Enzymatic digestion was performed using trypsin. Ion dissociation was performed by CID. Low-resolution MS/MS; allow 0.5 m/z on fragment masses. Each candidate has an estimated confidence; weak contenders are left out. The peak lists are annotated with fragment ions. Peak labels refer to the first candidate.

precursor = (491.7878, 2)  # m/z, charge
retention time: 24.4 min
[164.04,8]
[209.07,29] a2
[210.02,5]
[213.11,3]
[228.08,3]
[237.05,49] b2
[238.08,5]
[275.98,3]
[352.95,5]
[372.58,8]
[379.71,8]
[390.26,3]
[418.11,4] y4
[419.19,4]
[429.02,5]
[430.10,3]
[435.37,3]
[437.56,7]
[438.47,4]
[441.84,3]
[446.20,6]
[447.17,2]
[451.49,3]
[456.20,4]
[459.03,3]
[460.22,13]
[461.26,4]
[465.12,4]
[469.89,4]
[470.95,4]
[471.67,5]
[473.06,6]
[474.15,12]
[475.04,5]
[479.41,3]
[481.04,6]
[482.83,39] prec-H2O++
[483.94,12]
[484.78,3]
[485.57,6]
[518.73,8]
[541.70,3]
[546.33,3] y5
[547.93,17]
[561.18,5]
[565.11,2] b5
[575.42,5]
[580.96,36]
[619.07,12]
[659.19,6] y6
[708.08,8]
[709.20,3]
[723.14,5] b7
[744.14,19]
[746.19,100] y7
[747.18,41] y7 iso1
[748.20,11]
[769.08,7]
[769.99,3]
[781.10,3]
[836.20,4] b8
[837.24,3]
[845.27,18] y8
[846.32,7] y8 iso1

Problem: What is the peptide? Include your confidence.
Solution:
  HVSLQTGLK - very strong

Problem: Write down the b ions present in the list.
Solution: b2, b5, b7 and b8.

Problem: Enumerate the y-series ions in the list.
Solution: y4, y5, y6, y7 and y8.

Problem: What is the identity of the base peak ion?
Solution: For m/z 746.19, the assignment is y7: the last 7 residues (SLQTGLK), charge 1+.